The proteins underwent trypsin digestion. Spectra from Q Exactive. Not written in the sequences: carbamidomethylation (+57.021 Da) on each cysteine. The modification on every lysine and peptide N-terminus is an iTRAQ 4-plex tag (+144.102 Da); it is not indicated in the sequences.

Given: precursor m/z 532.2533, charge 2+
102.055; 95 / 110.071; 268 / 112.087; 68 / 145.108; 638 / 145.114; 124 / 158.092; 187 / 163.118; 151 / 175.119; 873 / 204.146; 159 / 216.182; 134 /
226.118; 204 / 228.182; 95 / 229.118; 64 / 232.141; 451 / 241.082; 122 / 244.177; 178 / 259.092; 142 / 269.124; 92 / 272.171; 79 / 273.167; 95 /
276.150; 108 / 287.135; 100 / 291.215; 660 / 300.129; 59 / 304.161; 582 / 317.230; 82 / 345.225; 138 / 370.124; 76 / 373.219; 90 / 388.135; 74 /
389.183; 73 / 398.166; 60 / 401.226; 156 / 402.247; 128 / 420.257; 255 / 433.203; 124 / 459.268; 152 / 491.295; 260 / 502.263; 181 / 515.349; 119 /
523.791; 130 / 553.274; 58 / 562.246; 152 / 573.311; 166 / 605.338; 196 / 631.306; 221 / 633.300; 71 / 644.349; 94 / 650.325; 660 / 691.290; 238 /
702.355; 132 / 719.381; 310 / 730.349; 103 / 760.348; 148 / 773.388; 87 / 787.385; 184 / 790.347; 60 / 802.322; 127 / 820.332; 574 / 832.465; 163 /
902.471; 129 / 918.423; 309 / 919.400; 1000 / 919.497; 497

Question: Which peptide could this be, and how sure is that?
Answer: VEEEEER
ID confidence: 99%

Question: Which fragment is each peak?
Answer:
* 175.119 = y1+
* 304.161 = y2+
* 433.203 = y3+
* 562.246 = y4+
* 691.290 = y5+
* 820.332 = y6+
* 244.177 = b1+
* 373.219 = b2+
* 502.263 = b3+
* 631.306 = b4+
* 760.348 = b5+
* 158.092 = y1-NH3+
* 287.135 = y2-NH3+
* 802.322 = y6-H2O+
* 216.182 = a1+
* 345.225 = a2+
* 370.124 = internal EEE-H2O
* 388.135 = internal EEE
* 102.055 = E immonium
* 112.087 = R-NH3 immonium
* 145.108 = intact tag

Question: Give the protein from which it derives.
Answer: Myosin-10 (Myh10, Q61879), residues 931 to 937; the same sequence is also encoded elsewhere (other genes: 2).

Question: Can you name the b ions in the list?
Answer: b1, b2, b3, b4 and b5.

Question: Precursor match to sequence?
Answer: m/z (calc) = 532.2548; error = -2.9 ppm.

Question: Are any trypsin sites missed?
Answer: Zero missed sites.